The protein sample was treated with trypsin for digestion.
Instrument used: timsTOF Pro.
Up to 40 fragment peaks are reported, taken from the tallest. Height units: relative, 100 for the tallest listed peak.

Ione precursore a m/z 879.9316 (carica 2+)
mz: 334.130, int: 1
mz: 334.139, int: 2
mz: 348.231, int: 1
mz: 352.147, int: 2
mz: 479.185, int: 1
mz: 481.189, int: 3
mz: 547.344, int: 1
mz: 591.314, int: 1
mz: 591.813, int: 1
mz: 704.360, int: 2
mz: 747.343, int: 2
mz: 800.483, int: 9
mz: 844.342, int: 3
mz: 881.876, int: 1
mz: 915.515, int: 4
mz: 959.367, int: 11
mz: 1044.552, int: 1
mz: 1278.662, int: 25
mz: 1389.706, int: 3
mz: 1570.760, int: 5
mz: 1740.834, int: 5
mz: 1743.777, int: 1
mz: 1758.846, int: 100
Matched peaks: b3-H2O = 334.14, b3 = 352.15, int. PHED = 479.19, b4 = 481.19, y5 = 547.34, y11 2+ = 591.31, y11 2+ iso1 = 591.81, y13 2+ = 704.36, b14-H2O 2+ = 747.34, y8 = 800.48, b7 = 844.34, y9 = 915.52, b8 = 959.37, y10 = 1044.55, y12 = 1278.66, y13-H2O = 1389.71, y14 = 1570.76, prec = 1758.85
Top hit: TSYEPHEDPGVLSVTK
Reliability: 0.99
Chemical formula: C77H119N19O28
Calculated monoisotopic mass: 1757.8472 Da
Precursor mass error: +0.8 ppm
Explained intensity: 95%
Bond coverage: 8 of 15
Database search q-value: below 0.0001
Protein: Transaldolase (taldo1, A0A8C9ZCV5)
Residues: 205-220
Precursor neutral mass: 1757.849 Da
Residues whose order the peaks leave open: T1-S2, P9-V11, L12-K16